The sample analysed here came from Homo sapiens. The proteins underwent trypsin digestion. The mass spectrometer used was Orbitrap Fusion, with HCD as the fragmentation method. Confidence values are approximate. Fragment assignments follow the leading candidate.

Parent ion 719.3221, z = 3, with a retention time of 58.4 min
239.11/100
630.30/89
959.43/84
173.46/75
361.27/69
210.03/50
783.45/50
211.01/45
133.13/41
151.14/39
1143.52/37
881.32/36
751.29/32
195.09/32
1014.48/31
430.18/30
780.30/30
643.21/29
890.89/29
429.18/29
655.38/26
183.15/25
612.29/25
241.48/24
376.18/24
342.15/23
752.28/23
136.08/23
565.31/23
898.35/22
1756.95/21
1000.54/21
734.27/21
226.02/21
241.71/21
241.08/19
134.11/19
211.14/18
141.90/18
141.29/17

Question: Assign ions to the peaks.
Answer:
- 151.14: y1+
- 361.27: y3+
- 655.38: y5+
- 1014.48: y8+
- 1143.52: y9+
- 890.89: y14++
- 959.43: y15++
- 239.11: b2+
- 376.18: b3+
- 752.28: b6+
- 881.32: b7+
- 751.29: b12++
- 898.35: b14++
- 133.13: y1-H2O+
- 134.11: y1-NH3+
- 734.27: b6-H2O+
- 183.15: int PI-CO
- 211.14: int PI
- 136.08: imm(Y)

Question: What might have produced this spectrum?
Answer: THHC[+57.0215]SEEK[+4.0251]EDEDYMPIK[+4.0251], probability 99%

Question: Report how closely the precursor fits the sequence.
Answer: Since the calculated m/z is 719.3219, the error works out to +0.3 ppm.